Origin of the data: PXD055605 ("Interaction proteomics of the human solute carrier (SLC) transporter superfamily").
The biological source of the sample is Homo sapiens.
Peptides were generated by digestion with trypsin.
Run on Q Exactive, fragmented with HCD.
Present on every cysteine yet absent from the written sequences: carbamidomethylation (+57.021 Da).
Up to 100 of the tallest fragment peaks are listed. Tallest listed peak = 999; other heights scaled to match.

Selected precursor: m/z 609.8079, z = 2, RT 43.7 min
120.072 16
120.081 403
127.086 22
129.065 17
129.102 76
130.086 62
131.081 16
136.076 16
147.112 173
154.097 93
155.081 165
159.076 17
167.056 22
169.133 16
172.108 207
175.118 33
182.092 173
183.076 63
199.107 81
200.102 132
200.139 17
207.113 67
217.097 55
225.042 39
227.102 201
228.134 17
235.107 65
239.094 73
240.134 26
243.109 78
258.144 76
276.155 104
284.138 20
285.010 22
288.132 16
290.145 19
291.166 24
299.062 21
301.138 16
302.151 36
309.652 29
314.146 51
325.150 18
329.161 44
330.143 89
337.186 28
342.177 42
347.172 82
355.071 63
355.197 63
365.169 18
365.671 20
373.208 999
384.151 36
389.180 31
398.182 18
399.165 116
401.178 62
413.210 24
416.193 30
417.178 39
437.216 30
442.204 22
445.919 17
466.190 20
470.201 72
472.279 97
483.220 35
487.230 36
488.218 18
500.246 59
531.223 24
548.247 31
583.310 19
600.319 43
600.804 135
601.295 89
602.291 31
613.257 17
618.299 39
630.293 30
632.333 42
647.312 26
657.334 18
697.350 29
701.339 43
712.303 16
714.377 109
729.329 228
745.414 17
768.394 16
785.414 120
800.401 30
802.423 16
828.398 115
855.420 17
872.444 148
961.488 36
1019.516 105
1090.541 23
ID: QAFSANQVPEK (almost certain)
Modified residues: none; Calculated mass: 1217.6041 Da; Intensity explained: 73%; Bond coverage: 9 of 10; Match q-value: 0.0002; From protein: All-trans-retinol 13,14-reductase (RETSAT, Q6NUM9); Observed mass: 1217.601 Da; Residues whose order the peaks leave open: N6-Q7
Assigned peaks: 120.081 is immonium F; 129.102 is y1-H2O; 130.086 is y1-NH3; 131.081 is int SA-CO; 147.112 is y1; 159.076 is int SA; 172.108 is a2; 182.092 is b2-H2O; 183.076 is b2-NH3; 199.107 is int PE-CO; 200.102 is b2; 200.139 is int QV-CO; 207.113 is int FS-CO; 217.097 is int FS-H2O; 227.102 is int PE; 228.134 is int QV; 235.107 is int FS; 243.109 is int NQ; 258.144 is y2-H2O; 276.155 is y2; 314.146 is int ANQ; 329.161 is b3-H2O; 330.143 is b3-NH3; 342.177 is int NQV; 347.172 is b3; 355.197 is y3-H2O; 373.208 is y3; 401.178 is int SANQ; 416.193 is b4-H2O; 417.178 is b4-NH3; 472.279 is y4; 487.230 is b5-H2O; 488.218 is b5-NH3; 583.310 is y5-NH3; 600.804 is prec-H2O²⁺; 601.295 is prec-NH3²⁺; 697.350 is y6-NH3; 714.377 is y6; 729.329 is b7-H2O; 768.394 is y7-NH3; 785.414 is y7; 828.398 is b8-H2O; 855.420 is y8-NH3; 872.444 is y8; 1019.516 is y9; 1090.541 is y10